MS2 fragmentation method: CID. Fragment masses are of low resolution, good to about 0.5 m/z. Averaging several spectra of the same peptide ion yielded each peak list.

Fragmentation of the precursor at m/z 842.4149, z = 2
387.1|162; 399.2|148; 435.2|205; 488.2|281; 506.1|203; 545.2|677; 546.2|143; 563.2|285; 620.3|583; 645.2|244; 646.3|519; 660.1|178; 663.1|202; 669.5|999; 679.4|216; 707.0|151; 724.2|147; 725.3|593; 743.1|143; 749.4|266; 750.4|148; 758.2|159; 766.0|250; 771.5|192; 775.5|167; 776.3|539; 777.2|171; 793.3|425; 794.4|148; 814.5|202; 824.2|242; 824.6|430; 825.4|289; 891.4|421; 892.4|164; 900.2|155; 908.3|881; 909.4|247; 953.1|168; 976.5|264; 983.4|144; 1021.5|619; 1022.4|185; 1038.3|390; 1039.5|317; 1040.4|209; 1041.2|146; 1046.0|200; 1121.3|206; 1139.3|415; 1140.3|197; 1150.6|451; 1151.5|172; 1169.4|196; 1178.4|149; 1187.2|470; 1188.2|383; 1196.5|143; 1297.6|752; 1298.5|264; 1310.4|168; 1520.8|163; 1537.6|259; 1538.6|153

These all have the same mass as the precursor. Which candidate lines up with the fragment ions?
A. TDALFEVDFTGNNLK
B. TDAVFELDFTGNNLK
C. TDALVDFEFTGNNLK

Answer: B, TDAVFELDFTGNNLK. b and y ions matched to peaks: 12 for A, 17 for B and 10 for C.

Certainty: very strong
Ion assignments: 387.1: b_4, 488.2: y_4, 506.1: a_5, 545.2: y_5, 546.2: y_5 isotope, 645.2: b_6-H2O, 646.3: y_6, 663.1: b_6, 758.2: b_7-H2O, 776.3: b_7, 777.2: b_7 isotope, 793.3: y_7, 794.4: y_7 isotope, 891.4: b_8, 892.4: b_8 isotope, 908.3: y_8, 909.4: y_8 isotope, 1021.5: y_9, 1022.4: y_9 isotope, 1038.3: b_9, 1039.5: b_9 isotope, 1139.3: b_10, 1140.3: b_10 isotope, 1150.6: y_10, 1151.5: y_10 isotope, 1178.4: b_11-H2O, 1196.5: b_11, 1297.6: y_11, 1298.5: y_11 isotope, 1310.4: b_12, 1537.6: b_14, 1538.6: b_14 isotope